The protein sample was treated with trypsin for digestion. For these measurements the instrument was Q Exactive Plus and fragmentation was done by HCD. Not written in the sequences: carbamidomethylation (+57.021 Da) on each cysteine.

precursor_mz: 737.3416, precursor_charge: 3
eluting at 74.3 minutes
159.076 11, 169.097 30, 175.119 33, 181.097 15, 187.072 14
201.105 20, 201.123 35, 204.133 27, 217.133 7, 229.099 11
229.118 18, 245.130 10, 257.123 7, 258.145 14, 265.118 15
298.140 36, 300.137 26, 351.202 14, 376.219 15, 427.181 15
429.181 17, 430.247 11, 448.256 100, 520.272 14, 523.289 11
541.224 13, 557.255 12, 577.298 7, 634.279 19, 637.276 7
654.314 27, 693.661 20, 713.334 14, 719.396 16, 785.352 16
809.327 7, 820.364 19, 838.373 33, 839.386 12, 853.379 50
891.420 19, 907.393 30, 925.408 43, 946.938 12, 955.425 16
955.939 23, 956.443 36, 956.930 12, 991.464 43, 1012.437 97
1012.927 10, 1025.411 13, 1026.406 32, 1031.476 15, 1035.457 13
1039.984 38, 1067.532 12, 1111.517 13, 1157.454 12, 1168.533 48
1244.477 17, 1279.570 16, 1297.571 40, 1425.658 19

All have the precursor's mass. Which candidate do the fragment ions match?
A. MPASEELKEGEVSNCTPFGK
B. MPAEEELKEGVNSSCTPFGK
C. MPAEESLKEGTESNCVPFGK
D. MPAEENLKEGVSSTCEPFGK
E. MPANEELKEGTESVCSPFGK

(D)

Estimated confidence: 99%
Ion assignments: [(204.133, "y2"), (351.202, "y3"), (448.256, "y4"), (577.298, "y5"), (838.373, "y7"), (925.408, "y8"), (1012.437, "y9"), (1111.517, "y10"), (1168.533, "y11"), (1297.571, "y12"), (1425.658, "y13"), (713.334, "y13²⁺"), (891.420, "y16²⁺"), (955.939, "y17²⁺"), (991.464, "y18²⁺"), (1039.984, "y19²⁺"), (693.661, "y19³⁺"), (229.099, "b2"), (300.137, "b3"), (429.181, "b4"), (785.352, "b7"), (430.247, "y4-H2O"), (820.364, "y7-H2O"), (907.393, "y8-H2O"), (1279.570, "y12-H2O"), (946.938, "y17-H2O²⁺"), (1031.476, "y19-NH3²⁺"), (201.105, "a2"), (159.076, "EG-CO internal"), (169.097, "PA internal"), (187.072, "EG internal"), (217.133, "PF-CO internal"), (245.130, "PF internal"), (258.145, "KE internal"), (298.140, "PAE internal"), (427.181, "PAEE internal"), (541.224, "PAEEN internal"), (956.443, "y17²⁺+i")]